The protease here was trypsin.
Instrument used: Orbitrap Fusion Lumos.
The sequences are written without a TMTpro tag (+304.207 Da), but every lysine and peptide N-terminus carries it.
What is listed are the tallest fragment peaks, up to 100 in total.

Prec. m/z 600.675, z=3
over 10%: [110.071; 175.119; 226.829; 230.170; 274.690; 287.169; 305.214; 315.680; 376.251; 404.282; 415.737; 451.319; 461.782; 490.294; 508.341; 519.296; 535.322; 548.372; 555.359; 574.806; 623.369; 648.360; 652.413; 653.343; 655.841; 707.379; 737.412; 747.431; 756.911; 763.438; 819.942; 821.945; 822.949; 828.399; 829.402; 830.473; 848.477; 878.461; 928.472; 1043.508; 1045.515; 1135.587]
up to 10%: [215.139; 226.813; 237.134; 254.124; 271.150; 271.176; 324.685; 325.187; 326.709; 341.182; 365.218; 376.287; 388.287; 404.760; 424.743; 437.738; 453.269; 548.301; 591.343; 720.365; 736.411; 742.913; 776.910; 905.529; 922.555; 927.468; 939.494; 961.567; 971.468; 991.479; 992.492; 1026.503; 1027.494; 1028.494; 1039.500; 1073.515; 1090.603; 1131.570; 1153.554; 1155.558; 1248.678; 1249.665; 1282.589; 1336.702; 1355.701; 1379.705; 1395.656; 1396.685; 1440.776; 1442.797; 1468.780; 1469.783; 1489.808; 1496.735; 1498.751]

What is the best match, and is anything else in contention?
VMIDN(deam)NRPPAVLR (prob. 99%)

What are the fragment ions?
m/z 175.119: y(1)
m/z 555.359: y(5)
m/z 652.413: y(6)
m/z 326.709: y(6)²⁺
m/z 404.760: y(7)²⁺
m/z 922.555: y(8)
m/z 461.782: y(8)²⁺
m/z 519.296: y(9)²⁺
m/z 404.282: b(1)
m/z 535.322: b(2)
m/z 763.438: b(4)
m/z 878.461: b(5)
m/z 574.806: b(7)²⁺
m/z 707.379: b(10)²⁺
m/z 756.911: b(11)²⁺
m/z 271.176: y(2)-NH3
m/z 905.529: y(8)-NH3
m/z 453.269: y(8)-NH3²⁺
m/z 1135.587: y(10)-NH3
m/z 1248.678: y(11)-NH3
m/z 1379.705: y(12)-NH3
m/z 1131.570: b(7)-NH3
m/z 376.287: a(1)
m/z 365.218: internal PPAV
m/z 305.214: cleaved tag

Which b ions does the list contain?
b1, b2, b4, b5, b7, b10 and b11.